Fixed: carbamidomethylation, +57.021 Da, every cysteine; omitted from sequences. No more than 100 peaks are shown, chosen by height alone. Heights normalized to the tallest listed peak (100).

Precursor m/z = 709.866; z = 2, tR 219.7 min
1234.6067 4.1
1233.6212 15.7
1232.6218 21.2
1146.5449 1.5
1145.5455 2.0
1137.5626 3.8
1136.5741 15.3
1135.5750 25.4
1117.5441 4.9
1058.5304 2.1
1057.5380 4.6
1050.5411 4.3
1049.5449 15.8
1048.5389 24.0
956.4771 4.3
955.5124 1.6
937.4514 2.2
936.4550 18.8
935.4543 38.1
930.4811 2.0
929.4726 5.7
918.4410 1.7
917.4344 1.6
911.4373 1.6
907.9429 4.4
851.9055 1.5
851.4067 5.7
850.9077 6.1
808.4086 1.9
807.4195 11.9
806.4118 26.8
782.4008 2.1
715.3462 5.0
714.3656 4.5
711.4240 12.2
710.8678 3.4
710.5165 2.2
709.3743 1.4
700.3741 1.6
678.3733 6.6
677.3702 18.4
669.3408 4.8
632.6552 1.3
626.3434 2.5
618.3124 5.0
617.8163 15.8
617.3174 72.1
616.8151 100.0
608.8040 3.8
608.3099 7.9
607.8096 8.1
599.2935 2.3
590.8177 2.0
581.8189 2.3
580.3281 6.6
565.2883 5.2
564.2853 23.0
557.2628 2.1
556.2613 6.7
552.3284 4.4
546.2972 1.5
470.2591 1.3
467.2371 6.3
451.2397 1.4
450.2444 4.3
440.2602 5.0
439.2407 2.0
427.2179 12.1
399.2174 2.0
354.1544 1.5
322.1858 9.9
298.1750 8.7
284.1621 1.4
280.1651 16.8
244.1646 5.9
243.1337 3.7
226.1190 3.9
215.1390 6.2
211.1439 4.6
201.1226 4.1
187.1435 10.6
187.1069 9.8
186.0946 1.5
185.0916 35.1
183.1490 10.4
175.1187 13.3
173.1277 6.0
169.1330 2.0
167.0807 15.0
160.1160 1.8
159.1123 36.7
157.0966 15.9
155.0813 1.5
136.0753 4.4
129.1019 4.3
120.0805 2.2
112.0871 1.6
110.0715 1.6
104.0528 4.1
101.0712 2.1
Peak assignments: 101.0712 (imm Q), 112.0871 (imm R-NH3), 120.0805 (imm F), 157.0966 (internal PS-CO), 159.1123 (a2+), 160.1160 (a2+ isotope), 167.0807 (internal PS-H2O), 173.1277 (internal SL-CO), 175.1187 (y1+), 185.0916 (internal PS), 186.0946 (internal PS isotope), 187.1069 (b2+), 201.1226 (internal SL), 215.1390 (internal LE-CO), 243.1337 (internal LE), 280.1651 (internal PSL-H2O), 284.1621 (b3+), 298.1750 (internal PSL), 322.1858 (y2+), 427.2179 (internal PSLE), 450.2444 (y3+), 556.2613 (internal PSLEE), 557.2628 (internal PSLEE isotope), 564.2853 (y4+), 565.2883 (y4+ isotope), 607.8096 (y10-H2O++), 608.3099 (y10-H2O++ isotope), 616.8151 (y10++), 617.3174 (y10++ isotope), 617.8163 (y10++ 2nd isotope), 618.3124 (y10++ 3rd isotope), 669.3408 (internal PSLEEL), 677.3702 (y5+), 678.3733 (y5+ isotope), 806.4118 (y6+), 807.4195 (y6+ isotope), 935.4543 (y7+), 936.4550 (y7+ isotope), 937.4514 (y7+ 2nd isotope), 1048.5389 (y8+), 1049.5449 (y8+ isotope), 1050.5411 (y8+ 2nd isotope), 1135.5750 (y9+), 1136.5741 (y9+ isotope), 1232.6218 (y10+), 1233.6212 (y10+ isotope)
Proposed peptides:
  SVPSLEELNQFR, 0.99
Chemical formula: C62H99N17O21; Calculated monoisotopic mass: 1417.7201 Da; Backbone bonds with an ion: 10 of 11; From protein: Protein regulator of cytokinesis 1 (PRC1, O43663); Residues whose order the peaks leave open: S1-V2

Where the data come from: The sample comes from Homo sapiens. Spectra were acquired by HCD fragmentation.